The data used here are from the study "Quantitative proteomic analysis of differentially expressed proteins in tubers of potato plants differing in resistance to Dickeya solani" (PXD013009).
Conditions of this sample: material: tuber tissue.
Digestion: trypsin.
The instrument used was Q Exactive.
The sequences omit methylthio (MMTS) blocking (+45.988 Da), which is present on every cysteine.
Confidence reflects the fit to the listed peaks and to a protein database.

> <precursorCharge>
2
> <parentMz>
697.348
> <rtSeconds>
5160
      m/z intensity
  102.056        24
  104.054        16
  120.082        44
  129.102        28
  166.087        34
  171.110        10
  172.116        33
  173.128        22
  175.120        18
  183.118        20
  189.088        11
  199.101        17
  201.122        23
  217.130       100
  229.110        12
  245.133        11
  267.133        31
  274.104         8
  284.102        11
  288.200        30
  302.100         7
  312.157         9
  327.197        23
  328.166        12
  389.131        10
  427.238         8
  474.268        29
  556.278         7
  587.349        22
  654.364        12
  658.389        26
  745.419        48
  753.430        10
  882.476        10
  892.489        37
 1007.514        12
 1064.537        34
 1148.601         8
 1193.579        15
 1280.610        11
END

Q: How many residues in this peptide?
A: Residues: 13.

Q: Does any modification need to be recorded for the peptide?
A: No.

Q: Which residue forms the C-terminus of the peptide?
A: That is arginine (R).

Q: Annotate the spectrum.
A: y1 +R at 175.120 | y2 +I at 288.200 | y4 +GE at 474.268 | y5 +L at 587.349 | y6 +A at 658.389 | y7 +S at 745.419 | y8 +F at 892.489 | y9 +D at 1007.514 | y10 +G at 1064.537 | y11 +E at 1193.579 | y12 +S at 1280.610 | b2 +LS at 201.122 | b3-H2O at 312.157 | a2 at 173.128 | SEG internal at 274.104 | EGD internal at 302.100 | SEGD internal at 389.131 | imm E at 102.056 | imm F at 120.082

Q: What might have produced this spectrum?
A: LSEGDFSALGEIR
Confidence: very high

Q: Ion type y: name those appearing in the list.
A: y1, y2, y4, y5, y6, y7, y8, y9, y10, y11 and y12.

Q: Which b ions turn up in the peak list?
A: b2.